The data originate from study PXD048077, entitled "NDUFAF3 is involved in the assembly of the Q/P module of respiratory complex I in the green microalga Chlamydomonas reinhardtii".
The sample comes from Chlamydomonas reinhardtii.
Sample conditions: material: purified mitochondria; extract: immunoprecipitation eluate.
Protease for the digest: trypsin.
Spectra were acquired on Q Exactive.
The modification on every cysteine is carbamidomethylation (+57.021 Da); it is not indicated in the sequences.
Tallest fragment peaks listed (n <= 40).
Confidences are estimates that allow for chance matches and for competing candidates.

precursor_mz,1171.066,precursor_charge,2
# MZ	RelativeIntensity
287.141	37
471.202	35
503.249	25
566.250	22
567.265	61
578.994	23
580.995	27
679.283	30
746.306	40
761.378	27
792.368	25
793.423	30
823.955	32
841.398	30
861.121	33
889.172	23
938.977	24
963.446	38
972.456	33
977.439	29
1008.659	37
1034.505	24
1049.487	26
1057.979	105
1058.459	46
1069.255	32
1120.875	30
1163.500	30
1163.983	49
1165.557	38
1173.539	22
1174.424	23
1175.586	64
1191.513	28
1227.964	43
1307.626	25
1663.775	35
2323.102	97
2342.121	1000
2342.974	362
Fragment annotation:
* 503.249 = y5
* 963.446 = b16^2
* 1034.505 = b8
* 1049.487 = y18-NH3^2
* 1057.979 = y18^2
* 1165.557 = b9
* 1307.626 = y12
* 1663.775 = y15
Putative peptide: IIYQCLNEMPDGLYKSPDGK [0.90]
Modifications: only the fixed ones
Calculated monoisotopic mass: 2340.1130 Da
Intensity explained: 12%
Bonds covered: 6 of 19
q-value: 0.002
From protein: NADH dehydrogenase subunit 7 (CHLRE_09g405850v5, Q6V9A8)
Position in protein: 347-366
Observed mass: 2340.117 Da